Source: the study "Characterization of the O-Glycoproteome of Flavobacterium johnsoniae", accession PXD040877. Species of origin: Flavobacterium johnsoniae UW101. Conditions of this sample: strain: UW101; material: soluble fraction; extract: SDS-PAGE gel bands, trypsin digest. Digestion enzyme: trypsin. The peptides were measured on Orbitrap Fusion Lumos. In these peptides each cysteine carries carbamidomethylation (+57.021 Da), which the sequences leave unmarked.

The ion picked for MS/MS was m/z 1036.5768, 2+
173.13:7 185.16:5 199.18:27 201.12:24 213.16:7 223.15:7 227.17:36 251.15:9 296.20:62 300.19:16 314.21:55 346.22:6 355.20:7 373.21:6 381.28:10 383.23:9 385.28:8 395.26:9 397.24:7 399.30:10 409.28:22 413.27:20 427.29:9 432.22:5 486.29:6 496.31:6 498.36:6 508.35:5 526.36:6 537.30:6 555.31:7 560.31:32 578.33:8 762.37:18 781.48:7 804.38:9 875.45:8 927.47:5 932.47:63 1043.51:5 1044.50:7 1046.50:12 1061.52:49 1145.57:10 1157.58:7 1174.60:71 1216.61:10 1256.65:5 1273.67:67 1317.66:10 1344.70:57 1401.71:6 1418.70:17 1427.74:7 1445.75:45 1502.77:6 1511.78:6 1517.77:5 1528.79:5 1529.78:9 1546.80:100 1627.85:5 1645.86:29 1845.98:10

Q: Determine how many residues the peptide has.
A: 20 residues long.

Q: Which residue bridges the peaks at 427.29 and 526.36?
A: Measured gap 99.07 versus residue mass 99.07: a match to valine (V).

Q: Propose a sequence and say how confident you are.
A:
1) ILSLVTTAVIEGLSDRGAEK, probability 99%

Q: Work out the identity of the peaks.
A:
y15: 1546.80
y11: 1174.60
y12: 1273.67
y9: 932.47
b3-H2O: 296.20
y13: 1344.70
b3: 314.21
y10: 1061.52
y14: 1445.75
b2: 227.17
y5: 560.31
y16: 1645.86
a2: 199.18
LS internal: 201.12
b4-H2O: 409.28
LSLV internal: 413.27
y7: 762.37
SLV internal: 300.19
a4: 399.30
y18: 1845.98
y15-NH3: 1529.78
b4: 427.29
y8: 875.45
LS-CO internal: 173.13
LV internal: 213.16
y14-H2O: 1427.74
b8-H2O: 781.48
y10-NH3: 1044.50
y11-NH3: 1157.58
VTTA internal: 373.21
a5: 498.36
b5: 526.36
LV-CO internal: 185.16
y15-H2O: 1528.79
y10-H2O: 1043.51
y12-NH3: 1256.65
y16-H2O: 1627.85
b5-H2O: 508.35

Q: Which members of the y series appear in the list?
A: y5, y7, y8, y9, y10, y11, y12, y13, y14, y15, y16 and y18.

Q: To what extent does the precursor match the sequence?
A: Calc. m/z 1036.5835, error -6.5 ppm.